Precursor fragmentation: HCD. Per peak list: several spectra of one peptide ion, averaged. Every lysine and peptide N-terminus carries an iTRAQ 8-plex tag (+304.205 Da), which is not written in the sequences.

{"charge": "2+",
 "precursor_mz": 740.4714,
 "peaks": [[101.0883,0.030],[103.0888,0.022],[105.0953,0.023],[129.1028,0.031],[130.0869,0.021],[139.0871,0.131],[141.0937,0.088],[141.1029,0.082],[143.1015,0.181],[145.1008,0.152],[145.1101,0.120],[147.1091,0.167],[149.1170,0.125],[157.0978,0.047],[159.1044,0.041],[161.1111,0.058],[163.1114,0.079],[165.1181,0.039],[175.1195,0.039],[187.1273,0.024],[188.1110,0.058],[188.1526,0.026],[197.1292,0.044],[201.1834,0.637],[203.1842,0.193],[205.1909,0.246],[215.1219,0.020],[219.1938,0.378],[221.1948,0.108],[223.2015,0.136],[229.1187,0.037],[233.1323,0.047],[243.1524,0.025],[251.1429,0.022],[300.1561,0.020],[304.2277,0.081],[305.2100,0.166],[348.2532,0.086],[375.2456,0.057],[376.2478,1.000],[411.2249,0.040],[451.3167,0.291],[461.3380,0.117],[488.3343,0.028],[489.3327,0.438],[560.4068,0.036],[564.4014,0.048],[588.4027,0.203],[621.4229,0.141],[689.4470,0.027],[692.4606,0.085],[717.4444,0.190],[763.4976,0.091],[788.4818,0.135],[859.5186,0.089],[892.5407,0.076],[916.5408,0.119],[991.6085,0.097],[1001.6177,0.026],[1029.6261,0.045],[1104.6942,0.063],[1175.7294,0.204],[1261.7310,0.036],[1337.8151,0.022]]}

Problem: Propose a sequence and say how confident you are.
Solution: AIVEAAGLK
Confidence: 99%
Runners-up: -

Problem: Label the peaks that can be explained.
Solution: 451.3167 y1 | 564.4014 y2 | 621.4229 y3 | 692.4606 y4 | 763.4976 y5 | 892.5407 y6 | 991.6085 y7 | 1104.6942 y8 | 376.2478 b1 | 489.3327 b2 | 588.4027 b3 | 717.4444 b4 | 788.4818 b5 | 859.5186 b6 | 916.5408 b7 | 1029.6261 b8 | 348.2532 a1 | 461.3380 a2 | 560.4068 a3 | 689.4470 a4 | 1001.6177 a8 | 229.1187 int VE | 300.1561 int VEA | 305.2100 cleaved tag

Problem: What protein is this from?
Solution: 2-iminobutanoate/2-iminopropanoate deaminase (ridA, P0AF93), residues 59 to 67.

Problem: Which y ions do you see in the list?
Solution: y1, y2, y3, y4, y5, y6, y7 and y8.